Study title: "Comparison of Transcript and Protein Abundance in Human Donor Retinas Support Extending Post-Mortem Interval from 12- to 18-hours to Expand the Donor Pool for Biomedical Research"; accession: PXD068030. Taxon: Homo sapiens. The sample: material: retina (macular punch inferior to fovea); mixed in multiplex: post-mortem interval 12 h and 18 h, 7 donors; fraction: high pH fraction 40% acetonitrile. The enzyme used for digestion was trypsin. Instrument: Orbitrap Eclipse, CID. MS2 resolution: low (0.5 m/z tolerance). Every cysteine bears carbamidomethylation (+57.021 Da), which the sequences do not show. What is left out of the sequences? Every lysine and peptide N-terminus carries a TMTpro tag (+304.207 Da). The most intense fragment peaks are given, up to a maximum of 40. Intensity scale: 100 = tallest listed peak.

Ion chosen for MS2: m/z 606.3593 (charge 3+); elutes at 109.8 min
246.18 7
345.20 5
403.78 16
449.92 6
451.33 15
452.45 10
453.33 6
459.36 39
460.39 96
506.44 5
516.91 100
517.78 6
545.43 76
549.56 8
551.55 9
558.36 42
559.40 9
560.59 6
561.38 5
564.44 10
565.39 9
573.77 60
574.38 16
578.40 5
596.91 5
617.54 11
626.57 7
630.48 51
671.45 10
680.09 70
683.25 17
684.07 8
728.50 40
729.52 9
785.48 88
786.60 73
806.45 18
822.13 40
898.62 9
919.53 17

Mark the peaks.
246.18	y2
345.20	y3
459.36	y4
558.36	y5
671.45	y6
728.50	y7
785.48	y8
898.62	y9
449.92	y9(2+)
506.44	y10(2+)
806.45	b5
403.78	b5(2+)
919.53	b6
516.91	b7(2+)
545.43	b8(2+)
573.77	b9(2+)
630.48	b10(2+)
680.09	b11(2+)
822.13	b14(2+)
559.40	y5 13C
729.52	y7 13C

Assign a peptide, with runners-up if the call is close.
MDALALLGGLVNVAR [near certain]

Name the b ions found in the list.
b5, b6, b7, b8, b9, b10, b11 and b14.